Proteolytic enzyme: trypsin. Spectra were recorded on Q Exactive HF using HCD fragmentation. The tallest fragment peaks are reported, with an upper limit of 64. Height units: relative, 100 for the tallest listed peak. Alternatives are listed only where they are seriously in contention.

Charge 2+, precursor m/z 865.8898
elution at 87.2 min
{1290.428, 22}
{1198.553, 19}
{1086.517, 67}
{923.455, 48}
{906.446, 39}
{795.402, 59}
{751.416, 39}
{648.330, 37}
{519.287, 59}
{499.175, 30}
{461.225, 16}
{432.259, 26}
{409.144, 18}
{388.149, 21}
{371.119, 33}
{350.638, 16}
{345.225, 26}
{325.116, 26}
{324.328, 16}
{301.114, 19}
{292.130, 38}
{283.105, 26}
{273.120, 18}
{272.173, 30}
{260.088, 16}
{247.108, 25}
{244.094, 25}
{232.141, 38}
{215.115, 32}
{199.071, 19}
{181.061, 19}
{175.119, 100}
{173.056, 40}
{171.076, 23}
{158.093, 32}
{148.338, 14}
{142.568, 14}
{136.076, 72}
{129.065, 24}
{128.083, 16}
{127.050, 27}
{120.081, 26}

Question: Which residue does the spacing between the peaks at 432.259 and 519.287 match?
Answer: Observed difference: 87.028. Matching residue: serine (S). Residue mass: 87.032.

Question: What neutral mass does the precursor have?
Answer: The value is 1729.765 Da, the product of (m/z − 1.00728) and 2.

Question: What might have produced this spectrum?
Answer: {"ESGDQQYQFESSLGR": 0.99}

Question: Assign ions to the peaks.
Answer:
y1: 175.119
y2: 232.141
y3: 345.225
y4: 432.259
y5: 519.287
y6: 648.330
y7: 795.402
y8: 923.455
y9: 1086.517
y1-NH3: 158.093
y2-NH3: 215.115
b2-H2O: 199.071
b4-H2O: 371.119
b5-H2O: 499.175
int. GD: 173.056
int. DQ: 244.094
int. SGD: 260.088
int. QY: 292.130
int. GDQ: 301.114
int. SGDQ: 388.149
imm(F): 120.081
imm(Y): 136.076

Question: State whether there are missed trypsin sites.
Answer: None present.

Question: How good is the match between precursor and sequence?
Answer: +6.2 ppm, based on a calculated m/z of 865.8845.

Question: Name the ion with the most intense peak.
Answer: The peak at m/z 175.119 belongs to y1, i.e. the last residue (R), charge 1+.